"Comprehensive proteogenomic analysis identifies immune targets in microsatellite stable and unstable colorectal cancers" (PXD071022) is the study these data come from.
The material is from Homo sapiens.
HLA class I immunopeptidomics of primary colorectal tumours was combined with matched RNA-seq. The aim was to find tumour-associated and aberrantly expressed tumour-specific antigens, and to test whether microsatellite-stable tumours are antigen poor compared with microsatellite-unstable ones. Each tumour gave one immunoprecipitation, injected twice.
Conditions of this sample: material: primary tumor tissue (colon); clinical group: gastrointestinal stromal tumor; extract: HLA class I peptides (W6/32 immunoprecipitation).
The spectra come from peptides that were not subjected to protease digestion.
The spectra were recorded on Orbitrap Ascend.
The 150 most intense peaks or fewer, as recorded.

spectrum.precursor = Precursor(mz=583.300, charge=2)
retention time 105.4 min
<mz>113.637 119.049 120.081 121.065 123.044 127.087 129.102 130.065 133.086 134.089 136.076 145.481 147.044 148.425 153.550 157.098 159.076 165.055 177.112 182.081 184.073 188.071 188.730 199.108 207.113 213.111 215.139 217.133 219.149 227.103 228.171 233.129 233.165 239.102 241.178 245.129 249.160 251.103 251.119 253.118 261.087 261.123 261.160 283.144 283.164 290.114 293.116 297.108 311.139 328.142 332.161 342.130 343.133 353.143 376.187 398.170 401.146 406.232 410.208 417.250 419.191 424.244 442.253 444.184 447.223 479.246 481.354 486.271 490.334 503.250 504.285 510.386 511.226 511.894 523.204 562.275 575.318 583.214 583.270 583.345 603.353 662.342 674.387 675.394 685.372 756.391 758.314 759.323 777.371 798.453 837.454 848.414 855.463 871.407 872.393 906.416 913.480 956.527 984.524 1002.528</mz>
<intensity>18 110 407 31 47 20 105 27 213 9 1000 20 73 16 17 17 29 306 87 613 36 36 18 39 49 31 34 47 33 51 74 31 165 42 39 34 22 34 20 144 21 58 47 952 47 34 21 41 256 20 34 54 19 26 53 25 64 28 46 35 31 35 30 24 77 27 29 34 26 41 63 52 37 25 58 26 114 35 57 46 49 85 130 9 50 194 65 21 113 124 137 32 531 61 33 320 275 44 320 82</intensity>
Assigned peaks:
y1 182.081
y2 253.118
y6 756.391
y7 855.463
y8 1002.528
b2 311.139
b3 410.208
b5 685.372
b6 798.453
b7 913.480
b8 984.524
y7-H2O 837.454
a2 283.144
a8 956.527
VK internal 228.171
FL-CO internal 233.165
FL internal 261.160
FLD internal 376.187
FLDA internal 447.223
KFLD internal 504.285
immonium F 120.081
immonium Y 136.076
Hits:
  YFVKFLDAY: 99%
Formula: C60H80N10O14
Calculated monoisotopic mass: 1164.5855 Da
Intensity explained: 59%
Bond coverage: 7 of 8
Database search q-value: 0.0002
Protein: Lysosomal acid glucosylceramidase (GBA1, P04062)
Organism: Homo sapiens
Residues whose order the peaks leave open: K4-F5